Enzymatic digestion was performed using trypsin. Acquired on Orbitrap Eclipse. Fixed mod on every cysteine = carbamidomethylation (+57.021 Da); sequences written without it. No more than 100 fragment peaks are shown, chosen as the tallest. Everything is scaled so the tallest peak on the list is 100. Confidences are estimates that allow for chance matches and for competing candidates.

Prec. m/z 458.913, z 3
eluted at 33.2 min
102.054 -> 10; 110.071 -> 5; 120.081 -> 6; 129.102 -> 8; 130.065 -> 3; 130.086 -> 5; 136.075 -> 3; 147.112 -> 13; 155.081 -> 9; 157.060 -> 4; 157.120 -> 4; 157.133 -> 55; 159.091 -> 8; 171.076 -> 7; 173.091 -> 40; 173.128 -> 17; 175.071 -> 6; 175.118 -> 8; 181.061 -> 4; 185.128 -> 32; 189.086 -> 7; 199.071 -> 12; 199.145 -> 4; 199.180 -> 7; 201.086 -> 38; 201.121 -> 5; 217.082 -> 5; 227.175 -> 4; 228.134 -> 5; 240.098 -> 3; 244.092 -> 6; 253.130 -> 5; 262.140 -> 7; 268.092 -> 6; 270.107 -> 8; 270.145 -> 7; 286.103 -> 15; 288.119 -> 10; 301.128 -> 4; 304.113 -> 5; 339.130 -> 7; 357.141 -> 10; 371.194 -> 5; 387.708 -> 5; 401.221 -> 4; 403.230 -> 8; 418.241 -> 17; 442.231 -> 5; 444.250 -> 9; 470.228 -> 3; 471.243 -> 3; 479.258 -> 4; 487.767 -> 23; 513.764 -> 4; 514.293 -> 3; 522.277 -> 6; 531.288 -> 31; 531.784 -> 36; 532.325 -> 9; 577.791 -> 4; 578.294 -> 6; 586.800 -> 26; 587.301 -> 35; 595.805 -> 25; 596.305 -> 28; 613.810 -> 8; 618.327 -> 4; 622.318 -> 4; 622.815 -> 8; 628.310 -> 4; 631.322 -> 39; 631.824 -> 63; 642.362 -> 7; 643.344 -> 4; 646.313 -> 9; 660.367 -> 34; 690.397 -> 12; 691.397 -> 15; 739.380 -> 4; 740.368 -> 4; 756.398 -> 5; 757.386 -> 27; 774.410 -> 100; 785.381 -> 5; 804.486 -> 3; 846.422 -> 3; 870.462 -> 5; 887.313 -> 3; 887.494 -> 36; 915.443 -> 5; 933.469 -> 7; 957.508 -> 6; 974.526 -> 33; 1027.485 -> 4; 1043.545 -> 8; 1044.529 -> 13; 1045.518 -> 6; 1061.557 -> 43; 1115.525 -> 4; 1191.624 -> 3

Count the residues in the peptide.
12 residues.

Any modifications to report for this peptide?
None.

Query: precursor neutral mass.
Multiplying (m/z − 1.00728) by 3 gives a neutral mass of 1373.717 Da.

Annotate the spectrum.
102.054 imm E; 129.102 y1-H2O; 130.086 y1-NH3; 147.112 y1; 157.060 SS-H2O internal; 157.133 a2; 173.091 AE-CO internal; 175.071 SS internal; 185.128 b2; 189.086 ES-CO internal; 199.071 ES-H2O internal; 201.086 AE internal; 217.082 ES internal; 228.134 LN internal; 244.092 NE internal; 262.140 y2; 270.107 AES-H2O internal; 286.103 ESS-H2O internal; 288.119 AES internal; 304.113 ESS internal; 387.708 y6^2+; 418.241 y3; 444.250 y7^2+; 470.228 b5-H2O; 479.258 y8-NH3^2+; 487.767 y8^2+; 514.293 y4-NH3; 522.277 y9-H2O^2+; 531.288 y9^2+; 586.800 y10-H2O^2+; 587.301 y10-H2O^2+ 13C; 595.805 y10^2+; 596.305 y10^2+ 13C; 622.318 y11-H2O^2+; 622.815 y11-NH3^2+; 631.322 y11^2+; 642.362 y5-H2O; 643.344 y5-NH3; 660.367 y5; 756.398 y6-H2O; 757.386 y6-NH3; 774.410 y6; 870.462 y7-NH3; 887.494 y7; 974.526 y8; 1043.545 y9-H2O; 1044.529 y9-NH3; 1061.557 y9

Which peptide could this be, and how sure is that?
IAESSLNELRDK, very high

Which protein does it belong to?
Uncharacterized protein (TGME49_308860, A0A125YYN9), residues 335 to 346.